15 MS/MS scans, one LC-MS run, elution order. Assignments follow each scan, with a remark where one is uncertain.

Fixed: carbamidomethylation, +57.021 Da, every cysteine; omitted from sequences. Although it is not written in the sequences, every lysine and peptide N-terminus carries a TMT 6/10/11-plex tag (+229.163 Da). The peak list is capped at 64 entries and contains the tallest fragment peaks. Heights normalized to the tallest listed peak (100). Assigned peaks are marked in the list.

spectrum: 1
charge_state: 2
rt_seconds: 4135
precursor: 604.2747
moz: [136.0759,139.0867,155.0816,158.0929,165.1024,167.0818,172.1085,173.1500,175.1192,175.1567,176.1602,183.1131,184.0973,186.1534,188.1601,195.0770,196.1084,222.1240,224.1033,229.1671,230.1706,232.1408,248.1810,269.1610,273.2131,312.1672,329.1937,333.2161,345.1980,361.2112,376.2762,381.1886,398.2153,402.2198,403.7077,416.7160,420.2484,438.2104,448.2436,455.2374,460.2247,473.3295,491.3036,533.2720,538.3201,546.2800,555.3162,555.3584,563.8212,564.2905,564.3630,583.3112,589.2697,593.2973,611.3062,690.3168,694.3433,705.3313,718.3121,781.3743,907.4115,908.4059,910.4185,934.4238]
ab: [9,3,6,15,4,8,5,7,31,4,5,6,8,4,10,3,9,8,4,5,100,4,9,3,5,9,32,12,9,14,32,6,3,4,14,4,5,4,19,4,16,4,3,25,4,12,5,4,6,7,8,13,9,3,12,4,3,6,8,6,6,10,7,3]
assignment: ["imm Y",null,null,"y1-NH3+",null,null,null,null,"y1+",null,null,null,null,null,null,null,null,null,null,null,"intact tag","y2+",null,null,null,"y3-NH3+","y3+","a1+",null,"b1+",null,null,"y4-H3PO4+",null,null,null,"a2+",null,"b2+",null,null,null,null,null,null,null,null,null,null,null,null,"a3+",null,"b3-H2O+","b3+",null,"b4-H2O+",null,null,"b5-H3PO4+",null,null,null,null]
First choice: MSYTS[Phospho]PGR
P(correct): 0.95
Elemental formula: C45[13C]4H80N12[15N]O18PS; Precursor mass error: +3.4 ppm; Cleavages seen: 6 of 7; Source protein: Adenomatous polyposis coli protein (Apc, Q61315)

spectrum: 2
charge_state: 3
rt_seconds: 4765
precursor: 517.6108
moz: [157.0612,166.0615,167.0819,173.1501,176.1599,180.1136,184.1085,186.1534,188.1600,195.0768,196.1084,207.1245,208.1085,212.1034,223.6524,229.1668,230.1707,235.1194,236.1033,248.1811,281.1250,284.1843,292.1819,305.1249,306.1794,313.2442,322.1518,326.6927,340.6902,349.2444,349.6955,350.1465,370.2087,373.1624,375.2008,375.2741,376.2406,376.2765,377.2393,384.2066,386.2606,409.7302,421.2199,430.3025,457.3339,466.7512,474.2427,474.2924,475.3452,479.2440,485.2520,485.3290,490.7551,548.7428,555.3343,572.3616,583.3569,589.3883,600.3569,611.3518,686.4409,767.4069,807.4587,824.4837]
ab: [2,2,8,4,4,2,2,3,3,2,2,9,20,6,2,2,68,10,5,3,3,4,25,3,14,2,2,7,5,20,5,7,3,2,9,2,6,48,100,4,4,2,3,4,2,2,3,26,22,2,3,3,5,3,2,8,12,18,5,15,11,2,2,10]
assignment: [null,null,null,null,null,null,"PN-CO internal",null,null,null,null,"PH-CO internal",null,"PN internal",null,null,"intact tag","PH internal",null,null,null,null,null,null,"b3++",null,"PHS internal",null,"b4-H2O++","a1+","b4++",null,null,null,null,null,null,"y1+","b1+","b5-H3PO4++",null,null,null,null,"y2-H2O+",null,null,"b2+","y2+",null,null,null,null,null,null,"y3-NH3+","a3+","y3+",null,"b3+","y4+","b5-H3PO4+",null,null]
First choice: FPHSS[Phospho]PNVK
P(correct): 0.65
Lower-ranked matches: FPHS[Phospho]SPNVK (0.35)
The fragments leave the site open.
Source protein: Diacylglycerol kinase beta (Dgkb, Q6NS52)

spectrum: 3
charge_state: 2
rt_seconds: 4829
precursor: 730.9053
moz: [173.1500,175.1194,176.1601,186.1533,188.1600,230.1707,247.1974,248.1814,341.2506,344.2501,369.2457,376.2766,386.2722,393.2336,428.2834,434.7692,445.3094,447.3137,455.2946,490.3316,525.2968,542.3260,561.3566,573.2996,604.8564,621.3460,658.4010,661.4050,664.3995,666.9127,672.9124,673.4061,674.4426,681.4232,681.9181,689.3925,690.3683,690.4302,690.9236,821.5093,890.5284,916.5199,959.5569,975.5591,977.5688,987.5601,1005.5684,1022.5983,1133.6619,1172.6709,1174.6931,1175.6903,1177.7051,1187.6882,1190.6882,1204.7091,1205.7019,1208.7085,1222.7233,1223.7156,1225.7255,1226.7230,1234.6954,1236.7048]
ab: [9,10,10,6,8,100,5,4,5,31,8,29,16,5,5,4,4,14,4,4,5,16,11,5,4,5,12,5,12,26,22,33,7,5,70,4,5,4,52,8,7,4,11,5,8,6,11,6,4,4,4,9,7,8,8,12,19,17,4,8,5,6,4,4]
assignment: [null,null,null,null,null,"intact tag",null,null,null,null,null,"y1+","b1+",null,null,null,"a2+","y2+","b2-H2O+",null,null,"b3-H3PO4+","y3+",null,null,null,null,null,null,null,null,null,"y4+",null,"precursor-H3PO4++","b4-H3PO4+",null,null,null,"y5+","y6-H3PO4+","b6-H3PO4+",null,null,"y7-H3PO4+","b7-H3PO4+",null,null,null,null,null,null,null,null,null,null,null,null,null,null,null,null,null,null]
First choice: RSS[Phospho]FLNAK
P(correct): 0.75
Lower-ranked matches: RS[Phospho]SFLNAK (0.20)
The fragments leave the site open.
Source protein: Rap guanine nucleotide exchange factor 2 (Rapgef2, Q8CHG7)

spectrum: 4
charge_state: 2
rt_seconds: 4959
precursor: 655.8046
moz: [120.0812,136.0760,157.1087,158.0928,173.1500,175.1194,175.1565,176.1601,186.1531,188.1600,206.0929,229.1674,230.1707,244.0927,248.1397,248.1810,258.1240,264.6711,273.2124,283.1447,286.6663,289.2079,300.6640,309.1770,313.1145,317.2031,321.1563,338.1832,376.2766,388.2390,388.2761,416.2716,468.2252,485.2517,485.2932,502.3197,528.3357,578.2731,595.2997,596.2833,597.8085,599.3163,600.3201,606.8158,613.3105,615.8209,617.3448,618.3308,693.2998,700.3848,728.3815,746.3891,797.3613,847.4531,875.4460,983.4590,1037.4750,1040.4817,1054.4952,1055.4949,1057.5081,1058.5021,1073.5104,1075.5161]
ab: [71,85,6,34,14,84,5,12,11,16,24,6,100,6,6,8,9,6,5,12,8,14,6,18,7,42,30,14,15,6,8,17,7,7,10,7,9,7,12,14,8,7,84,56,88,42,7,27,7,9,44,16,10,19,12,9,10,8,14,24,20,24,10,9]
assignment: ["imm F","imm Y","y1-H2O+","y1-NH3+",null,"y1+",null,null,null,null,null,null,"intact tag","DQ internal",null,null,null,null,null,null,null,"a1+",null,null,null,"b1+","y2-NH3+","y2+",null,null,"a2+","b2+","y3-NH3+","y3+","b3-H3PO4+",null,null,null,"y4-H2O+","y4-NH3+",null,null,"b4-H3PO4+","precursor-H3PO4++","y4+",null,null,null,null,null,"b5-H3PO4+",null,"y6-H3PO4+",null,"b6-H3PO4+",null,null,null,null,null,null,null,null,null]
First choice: SVS[Phospho]DQFYR
P(correct): 0.99
Elemental formula: C52[13C]4H85N13[15N]O20P; Precursor mass error: +3.0 ppm; Cleavages seen: 6 of 7; Source protein: Eukaryotic translation initiation factor 5 (Eif5, P59325)

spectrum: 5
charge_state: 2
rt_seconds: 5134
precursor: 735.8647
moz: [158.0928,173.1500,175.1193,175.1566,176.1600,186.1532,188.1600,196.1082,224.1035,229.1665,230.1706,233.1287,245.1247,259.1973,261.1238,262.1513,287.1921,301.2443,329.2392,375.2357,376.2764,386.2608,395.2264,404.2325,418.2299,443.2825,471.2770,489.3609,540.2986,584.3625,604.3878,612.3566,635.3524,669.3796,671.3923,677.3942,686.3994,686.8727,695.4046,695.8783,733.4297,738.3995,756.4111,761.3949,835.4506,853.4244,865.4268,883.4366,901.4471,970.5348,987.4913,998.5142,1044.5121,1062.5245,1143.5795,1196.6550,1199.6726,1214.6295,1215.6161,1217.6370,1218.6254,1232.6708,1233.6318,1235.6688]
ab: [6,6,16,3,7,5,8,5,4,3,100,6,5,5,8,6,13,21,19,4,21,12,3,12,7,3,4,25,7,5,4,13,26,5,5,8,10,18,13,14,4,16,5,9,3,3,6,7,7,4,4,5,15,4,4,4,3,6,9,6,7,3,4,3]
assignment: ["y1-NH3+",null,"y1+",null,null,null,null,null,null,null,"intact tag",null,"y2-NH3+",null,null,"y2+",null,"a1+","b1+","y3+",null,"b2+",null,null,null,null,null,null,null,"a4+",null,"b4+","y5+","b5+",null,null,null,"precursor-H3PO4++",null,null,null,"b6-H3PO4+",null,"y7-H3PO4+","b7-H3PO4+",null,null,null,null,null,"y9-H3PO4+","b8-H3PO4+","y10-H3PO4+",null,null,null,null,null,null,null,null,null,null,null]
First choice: VGPEGS[Phospho]PYLSR
P(correct): 0.99
Elemental formula: C59[13C]4H101N15[15N]O22P; Precursor mass error: +2.0 ppm; Cleavages seen: 8 of 10; Source protein: PDZ domain-containing protein 4 (Pdzd4, Q9QY39)

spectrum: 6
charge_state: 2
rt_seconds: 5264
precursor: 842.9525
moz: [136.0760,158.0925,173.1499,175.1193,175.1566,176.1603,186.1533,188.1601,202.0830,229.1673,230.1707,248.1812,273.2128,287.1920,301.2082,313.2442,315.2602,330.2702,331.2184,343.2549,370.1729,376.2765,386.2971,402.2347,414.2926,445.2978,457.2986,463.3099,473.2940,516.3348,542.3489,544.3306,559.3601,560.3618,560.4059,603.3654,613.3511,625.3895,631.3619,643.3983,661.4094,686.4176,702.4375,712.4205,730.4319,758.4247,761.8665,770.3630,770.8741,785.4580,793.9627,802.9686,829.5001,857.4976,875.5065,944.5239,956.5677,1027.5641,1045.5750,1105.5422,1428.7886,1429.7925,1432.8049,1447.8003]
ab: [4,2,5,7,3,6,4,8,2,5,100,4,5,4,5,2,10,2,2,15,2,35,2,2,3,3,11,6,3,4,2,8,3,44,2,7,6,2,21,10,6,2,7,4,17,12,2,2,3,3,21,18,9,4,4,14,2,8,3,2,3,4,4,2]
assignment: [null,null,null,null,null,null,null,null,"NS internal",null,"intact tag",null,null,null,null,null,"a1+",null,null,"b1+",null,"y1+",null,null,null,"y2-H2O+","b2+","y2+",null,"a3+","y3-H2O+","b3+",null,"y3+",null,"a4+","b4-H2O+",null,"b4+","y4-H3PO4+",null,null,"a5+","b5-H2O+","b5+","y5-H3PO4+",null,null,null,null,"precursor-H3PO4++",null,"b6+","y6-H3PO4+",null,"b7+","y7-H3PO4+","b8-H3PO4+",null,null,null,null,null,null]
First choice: LNSSVVDT[Phospho]PSK
P(correct): 0.99
Elemental formula: C64[13C]8H124N15[15N]2O26P; Precursor mass error: +3.2 ppm; Cleavages seen: 10 of 10; Source protein: ubiquitinyl hydrolase 1 (Usp31, E9Q6Y8)

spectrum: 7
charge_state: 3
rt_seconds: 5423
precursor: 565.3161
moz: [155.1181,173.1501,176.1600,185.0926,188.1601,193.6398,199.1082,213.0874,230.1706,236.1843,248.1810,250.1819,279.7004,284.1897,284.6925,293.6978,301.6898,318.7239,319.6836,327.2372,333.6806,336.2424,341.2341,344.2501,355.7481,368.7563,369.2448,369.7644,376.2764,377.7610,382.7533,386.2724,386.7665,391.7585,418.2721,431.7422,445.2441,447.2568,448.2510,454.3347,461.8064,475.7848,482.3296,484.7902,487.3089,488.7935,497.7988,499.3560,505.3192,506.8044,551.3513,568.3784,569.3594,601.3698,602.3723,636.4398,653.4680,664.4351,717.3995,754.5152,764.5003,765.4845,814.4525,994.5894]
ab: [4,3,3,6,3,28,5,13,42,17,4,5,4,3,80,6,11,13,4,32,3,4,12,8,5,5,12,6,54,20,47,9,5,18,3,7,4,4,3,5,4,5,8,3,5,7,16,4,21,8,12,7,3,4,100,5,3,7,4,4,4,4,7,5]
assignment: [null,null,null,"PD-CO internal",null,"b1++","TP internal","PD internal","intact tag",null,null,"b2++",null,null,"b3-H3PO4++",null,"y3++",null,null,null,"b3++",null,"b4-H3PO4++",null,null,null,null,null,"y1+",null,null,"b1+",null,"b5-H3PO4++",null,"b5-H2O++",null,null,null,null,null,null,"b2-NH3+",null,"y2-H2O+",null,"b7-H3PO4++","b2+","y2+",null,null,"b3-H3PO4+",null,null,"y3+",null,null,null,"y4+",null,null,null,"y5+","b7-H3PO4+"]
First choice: RLS[Phospho]LTPDPEK
P(correct): 0.90
Lower-ranked matches: RLSLT[Phospho]PDPEK (0.05)
The fragments leave the site open.
Elemental formula: C66[13C]8H127N16[15N]2O24P; Precursor mass error: +2.8 ppm; Cleavages seen: 8 of 9; Source protein: FK506-binding protein 15 (Fkbp15, Q6P9Q6)

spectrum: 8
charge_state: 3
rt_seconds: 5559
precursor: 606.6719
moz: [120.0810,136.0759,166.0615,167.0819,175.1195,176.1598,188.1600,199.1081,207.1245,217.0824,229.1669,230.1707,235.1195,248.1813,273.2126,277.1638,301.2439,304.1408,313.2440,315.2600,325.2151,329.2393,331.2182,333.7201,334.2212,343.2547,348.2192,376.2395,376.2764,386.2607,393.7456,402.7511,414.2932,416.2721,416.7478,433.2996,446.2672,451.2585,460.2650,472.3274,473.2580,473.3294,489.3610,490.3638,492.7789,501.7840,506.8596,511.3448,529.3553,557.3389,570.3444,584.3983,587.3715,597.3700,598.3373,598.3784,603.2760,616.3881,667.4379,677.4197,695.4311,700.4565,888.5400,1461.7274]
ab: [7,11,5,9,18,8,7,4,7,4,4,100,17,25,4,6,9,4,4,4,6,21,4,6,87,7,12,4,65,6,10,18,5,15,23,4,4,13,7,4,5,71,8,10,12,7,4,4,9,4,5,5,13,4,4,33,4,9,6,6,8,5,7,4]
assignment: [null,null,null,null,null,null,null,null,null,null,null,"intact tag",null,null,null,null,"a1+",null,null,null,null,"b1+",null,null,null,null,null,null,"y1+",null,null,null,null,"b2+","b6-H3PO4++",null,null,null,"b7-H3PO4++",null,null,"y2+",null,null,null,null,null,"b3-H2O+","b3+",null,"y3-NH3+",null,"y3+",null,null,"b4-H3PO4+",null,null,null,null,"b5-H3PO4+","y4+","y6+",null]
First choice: VSLS[Phospho]PHSTLNPK
P(correct): 0.99
Elemental formula: C72[13C]8H135N18[15N]2O25P; Precursor mass error: +4.7 ppm; Cleavages seen: 8 of 11; Source protein: NAC-alpha domain-containing protein 1 (Nacad, Q5SWP3)

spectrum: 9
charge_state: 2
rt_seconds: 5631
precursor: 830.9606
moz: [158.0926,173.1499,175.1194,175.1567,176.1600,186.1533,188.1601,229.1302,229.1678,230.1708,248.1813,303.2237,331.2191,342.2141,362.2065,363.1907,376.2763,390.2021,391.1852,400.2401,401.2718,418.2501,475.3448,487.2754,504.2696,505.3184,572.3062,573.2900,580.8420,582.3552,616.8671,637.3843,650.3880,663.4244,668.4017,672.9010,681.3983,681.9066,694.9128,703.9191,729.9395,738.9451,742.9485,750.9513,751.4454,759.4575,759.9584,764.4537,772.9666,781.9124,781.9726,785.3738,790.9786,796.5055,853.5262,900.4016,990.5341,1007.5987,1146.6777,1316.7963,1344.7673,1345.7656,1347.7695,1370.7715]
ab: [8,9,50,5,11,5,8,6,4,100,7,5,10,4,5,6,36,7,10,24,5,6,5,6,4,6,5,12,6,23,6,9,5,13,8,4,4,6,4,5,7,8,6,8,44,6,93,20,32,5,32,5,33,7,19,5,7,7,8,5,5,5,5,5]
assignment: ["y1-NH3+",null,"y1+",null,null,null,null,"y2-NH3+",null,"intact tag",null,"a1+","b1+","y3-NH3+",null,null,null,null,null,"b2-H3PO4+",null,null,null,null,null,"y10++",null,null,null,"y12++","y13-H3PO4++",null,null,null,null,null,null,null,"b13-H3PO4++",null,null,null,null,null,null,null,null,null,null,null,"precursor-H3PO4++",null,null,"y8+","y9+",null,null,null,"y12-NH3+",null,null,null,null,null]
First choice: TS[Phospho]PGRGPLGVALAR
P(correct): 0.90
Elemental formula: C66[13C]4H123N21[15N]O22P; Precursor mass error: +2.5 ppm; Cleavages seen: 6 of 13; Source protein: Inactive phospholipase C-like protein 2 (Plcl2, Q8K394)

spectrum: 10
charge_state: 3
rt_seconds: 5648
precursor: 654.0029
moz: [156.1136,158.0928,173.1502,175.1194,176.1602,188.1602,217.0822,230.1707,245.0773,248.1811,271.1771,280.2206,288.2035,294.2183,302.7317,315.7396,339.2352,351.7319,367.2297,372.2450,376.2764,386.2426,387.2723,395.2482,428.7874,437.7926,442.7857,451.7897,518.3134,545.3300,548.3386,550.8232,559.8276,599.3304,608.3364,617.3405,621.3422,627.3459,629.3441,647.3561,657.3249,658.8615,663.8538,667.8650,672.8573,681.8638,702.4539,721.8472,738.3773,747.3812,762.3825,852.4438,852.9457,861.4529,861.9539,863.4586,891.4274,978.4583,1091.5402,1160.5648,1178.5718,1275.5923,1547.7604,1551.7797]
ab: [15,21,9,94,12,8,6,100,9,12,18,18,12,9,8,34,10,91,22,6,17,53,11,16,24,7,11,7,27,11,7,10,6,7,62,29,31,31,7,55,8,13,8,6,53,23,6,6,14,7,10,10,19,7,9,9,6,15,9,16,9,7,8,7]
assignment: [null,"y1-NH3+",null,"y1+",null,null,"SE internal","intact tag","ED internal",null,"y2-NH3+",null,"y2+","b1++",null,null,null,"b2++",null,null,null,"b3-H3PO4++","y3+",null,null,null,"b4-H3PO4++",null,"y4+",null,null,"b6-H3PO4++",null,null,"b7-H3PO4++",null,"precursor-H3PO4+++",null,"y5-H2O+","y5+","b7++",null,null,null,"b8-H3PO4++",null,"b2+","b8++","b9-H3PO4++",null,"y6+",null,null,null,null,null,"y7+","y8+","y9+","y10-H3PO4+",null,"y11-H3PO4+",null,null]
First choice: KDS[Phospho]ISEDEMVLR
P(correct): 0.99
Elemental formula: C74[13C]8H141N18[15N]2O30PS; Precursor mass error: +4.0 ppm; Cleavages seen: 11 of 11; Source protein: WD and tetratricopeptide repeats protein 1 (Wdtc1, Q80ZK9)

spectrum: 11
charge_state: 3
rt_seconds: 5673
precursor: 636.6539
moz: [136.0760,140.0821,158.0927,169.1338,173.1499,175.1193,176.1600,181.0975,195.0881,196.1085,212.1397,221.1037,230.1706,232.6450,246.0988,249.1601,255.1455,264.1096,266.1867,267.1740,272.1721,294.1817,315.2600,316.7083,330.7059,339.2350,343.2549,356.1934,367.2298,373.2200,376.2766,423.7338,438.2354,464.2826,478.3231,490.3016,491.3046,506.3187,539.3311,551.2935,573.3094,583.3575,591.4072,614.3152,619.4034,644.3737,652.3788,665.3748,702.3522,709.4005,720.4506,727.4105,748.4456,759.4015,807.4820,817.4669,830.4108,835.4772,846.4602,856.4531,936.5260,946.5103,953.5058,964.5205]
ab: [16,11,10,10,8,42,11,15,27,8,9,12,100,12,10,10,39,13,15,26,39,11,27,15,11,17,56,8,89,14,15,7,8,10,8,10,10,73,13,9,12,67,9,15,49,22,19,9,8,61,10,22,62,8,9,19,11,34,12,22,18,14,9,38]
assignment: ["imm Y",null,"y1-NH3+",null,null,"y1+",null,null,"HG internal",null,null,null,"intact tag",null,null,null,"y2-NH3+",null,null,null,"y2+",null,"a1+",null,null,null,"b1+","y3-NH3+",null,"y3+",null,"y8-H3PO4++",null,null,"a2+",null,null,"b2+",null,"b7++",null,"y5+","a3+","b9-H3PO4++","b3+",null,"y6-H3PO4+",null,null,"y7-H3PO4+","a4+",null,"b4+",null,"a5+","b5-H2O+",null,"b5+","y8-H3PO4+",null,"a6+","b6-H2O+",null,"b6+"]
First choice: IYLESEHGS[Phospho]PLTPR
P(correct): 0.99
Elemental formula: C79[13C]4H132N20[15N]O28P; Precursor mass error: +0.3 ppm; Cleavages seen: 11 of 13; Source protein: BCL11 transcription factor A (Bcl11a, Q9QYE3)

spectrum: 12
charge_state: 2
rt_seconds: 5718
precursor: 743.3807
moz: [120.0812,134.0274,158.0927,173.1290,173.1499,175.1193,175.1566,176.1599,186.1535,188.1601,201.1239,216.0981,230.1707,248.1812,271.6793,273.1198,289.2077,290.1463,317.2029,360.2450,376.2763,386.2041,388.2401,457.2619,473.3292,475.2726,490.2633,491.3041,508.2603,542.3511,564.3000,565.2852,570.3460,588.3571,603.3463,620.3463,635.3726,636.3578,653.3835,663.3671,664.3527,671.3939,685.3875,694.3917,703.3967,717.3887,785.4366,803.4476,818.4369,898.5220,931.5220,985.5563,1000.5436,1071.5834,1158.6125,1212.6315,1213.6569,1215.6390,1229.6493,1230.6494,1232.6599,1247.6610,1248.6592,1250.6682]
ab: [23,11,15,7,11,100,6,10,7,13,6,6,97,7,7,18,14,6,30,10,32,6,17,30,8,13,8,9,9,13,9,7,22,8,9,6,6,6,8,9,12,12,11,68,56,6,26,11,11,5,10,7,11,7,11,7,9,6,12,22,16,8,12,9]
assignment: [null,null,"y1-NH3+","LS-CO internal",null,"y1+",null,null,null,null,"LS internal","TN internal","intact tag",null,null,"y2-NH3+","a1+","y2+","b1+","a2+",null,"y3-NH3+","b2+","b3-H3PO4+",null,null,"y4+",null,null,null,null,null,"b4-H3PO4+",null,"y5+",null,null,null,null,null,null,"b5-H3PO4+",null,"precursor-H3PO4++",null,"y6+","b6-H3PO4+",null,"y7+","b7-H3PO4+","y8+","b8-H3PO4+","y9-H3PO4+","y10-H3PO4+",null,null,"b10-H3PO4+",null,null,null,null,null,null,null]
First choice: SAS[Phospho]ITNLSLDR
P(correct): 0.95
Lower-ranked matches: SASIT[Phospho]NLSLDR (0.05)
The fragments leave the site open.
Elemental formula: C56[13C]4H106N16[15N]O24P; Precursor mass error: +2.0 ppm; Cleavages seen: 9 of 10; Source protein: 1-phosphatidylinositol 3-phosphate 5-kinase (Pikfyve, Q9Z1T6)

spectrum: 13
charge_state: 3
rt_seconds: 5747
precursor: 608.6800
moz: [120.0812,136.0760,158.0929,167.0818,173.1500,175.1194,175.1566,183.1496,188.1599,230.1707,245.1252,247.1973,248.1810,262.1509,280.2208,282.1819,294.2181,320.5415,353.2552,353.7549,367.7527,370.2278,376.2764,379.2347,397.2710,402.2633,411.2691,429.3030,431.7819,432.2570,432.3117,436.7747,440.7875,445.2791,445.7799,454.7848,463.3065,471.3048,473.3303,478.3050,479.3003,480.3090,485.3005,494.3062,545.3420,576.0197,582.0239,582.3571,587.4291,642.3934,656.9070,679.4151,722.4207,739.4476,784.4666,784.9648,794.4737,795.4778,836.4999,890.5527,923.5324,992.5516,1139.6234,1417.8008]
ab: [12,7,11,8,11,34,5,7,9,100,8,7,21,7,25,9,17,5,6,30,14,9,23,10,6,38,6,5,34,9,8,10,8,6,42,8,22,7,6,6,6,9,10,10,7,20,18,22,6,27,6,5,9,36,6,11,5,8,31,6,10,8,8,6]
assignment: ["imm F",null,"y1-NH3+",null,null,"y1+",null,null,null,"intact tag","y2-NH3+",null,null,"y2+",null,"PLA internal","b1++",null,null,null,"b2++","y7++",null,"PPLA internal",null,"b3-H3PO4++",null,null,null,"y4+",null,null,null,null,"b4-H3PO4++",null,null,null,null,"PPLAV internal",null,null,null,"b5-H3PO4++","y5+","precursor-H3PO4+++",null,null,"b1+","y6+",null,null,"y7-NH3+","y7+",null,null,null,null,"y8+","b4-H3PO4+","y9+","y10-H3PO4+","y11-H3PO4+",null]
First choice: KFS[Phospho]SPPPLAVSR
P(correct): 0.75
Lower-ranked matches: KFSS[Phospho]PPPLAVSR (0.25)
The fragments leave the site open.
Source protein: Ras-specific guanine nucleotide-releasing factor 2 (Rasgrf2, P70392)

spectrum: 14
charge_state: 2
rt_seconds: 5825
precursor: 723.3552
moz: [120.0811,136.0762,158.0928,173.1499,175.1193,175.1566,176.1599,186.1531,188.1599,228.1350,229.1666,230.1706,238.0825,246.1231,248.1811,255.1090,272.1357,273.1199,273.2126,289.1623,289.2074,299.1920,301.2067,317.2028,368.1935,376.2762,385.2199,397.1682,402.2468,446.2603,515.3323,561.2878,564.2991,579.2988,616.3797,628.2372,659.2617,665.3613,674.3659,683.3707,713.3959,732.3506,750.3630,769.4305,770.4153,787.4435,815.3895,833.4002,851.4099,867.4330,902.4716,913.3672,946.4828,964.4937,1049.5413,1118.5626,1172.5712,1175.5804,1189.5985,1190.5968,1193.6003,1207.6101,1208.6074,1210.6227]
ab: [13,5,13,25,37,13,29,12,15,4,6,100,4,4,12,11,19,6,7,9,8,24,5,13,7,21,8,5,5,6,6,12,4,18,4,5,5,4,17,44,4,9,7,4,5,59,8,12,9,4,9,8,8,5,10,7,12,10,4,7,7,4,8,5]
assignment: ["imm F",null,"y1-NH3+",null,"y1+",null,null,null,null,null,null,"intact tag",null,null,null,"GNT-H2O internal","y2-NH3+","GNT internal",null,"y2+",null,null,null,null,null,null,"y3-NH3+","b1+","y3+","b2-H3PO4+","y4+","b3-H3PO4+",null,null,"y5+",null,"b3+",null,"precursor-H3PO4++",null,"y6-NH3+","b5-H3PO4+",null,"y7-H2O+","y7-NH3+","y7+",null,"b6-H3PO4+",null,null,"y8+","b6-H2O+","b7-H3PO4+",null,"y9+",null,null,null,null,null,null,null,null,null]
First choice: S[Phospho]FDGNTLLNR
P(correct): 0.99
Elemental formula: C56[13C]4H98N16[15N]O22P; Precursor mass error: +3.0 ppm; Cleavages seen: 8 of 9; Source protein: Tyrosine-protein phosphatase non-receptor type 12 (Ptpn12, P35831)

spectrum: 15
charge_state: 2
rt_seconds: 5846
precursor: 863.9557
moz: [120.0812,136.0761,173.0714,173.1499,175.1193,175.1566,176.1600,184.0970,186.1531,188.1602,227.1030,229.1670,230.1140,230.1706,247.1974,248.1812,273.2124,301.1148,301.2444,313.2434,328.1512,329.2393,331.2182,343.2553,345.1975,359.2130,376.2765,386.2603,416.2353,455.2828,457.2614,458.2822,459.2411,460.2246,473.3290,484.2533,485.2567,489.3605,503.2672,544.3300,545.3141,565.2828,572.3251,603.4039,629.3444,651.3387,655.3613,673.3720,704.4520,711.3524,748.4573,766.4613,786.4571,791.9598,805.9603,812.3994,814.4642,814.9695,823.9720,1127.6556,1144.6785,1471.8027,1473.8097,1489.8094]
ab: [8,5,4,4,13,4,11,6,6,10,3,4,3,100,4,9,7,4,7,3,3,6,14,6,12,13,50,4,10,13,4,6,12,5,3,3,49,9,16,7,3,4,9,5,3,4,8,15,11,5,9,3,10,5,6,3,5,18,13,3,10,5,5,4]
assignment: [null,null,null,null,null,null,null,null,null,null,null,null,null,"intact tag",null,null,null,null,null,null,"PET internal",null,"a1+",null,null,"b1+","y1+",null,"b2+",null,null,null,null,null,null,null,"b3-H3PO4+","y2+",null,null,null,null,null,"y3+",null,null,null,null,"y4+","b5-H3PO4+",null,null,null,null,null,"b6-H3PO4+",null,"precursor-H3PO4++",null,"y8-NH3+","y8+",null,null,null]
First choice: EGS[Phospho]PETLTNLK
P(correct): 0.95
Lower-ranked matches: EGSPET[Phospho]LTNLK (0.05)
The fragments leave the site open.
Elemental formula: C66[13C]8H126N15[15N]2O27P; Precursor mass error: +0.7 ppm; Cleavages seen: 7 of 10; Source protein: Very-long-chain (3R)-3-hydroxyacyl-CoA dehydratase 3 (Hacd3, Q8K2C9)

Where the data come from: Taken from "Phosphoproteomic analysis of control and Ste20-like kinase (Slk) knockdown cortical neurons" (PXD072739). Organism of origin: Mus musculus. The study asks which phosphorylation sites in mouse cortical neurons depend on the kinase SLK. Cultured neurons were transduced with control or shRNA against Slk lentivirus (5 replicates each), TMT10plex-labelled, combined, phospho-enriched and fractionated, so each run holds all conditions mixed. Sample details: material: cultured cortical neurons; time: 14-15 days in vitro; medium: Basal Medium Eagle with B-27, FBS, glucose, L-glutamine; extract: phosphopeptide enrichment; mixed conditions: control vector (channels 126-128C) and Slk knockdown shRNA (channels 129N-131). enzyme=trypsin. Fragment spectra were generated by HCD and measured on Q Exactive.